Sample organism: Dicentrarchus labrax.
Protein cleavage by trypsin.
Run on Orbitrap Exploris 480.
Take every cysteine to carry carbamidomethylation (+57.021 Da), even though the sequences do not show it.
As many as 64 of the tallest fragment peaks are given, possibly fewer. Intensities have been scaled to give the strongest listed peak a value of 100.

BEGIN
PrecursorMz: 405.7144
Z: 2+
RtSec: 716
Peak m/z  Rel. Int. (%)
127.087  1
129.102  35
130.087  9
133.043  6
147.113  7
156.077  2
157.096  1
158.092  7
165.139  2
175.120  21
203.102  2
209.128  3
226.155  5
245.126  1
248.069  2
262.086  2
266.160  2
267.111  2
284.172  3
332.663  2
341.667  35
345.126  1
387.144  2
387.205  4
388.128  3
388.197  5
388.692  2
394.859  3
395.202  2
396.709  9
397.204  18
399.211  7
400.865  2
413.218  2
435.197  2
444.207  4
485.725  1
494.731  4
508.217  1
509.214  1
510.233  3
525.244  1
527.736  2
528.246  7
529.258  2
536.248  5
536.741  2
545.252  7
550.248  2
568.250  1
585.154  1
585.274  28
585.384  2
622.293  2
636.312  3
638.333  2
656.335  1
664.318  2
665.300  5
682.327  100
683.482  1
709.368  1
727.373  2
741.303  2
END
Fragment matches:
158.09	y1-NH3
175.12	y1
209.13	b2-NH3
226.16	b2
332.66	y6-H2O^2
341.67	y6^2
396.71	precursor-H2O^2
397.20	precursor-NH3^2
399.21	y3
508.22	PGESH internal
568.25	y5-NH3
585.27	y5
636.31	b6
664.32	y6-H2O
665.30	y6-NH3
682.33	y6
ID: KPGESHR, probability 0.99
Mods: none | Chemical formula: C33H55N13O11 | Error: -0.2 ppm | Intensity explained: 60% | Bonds covered: 4 of 6 | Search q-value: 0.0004 | Observed mass: 809.414 Da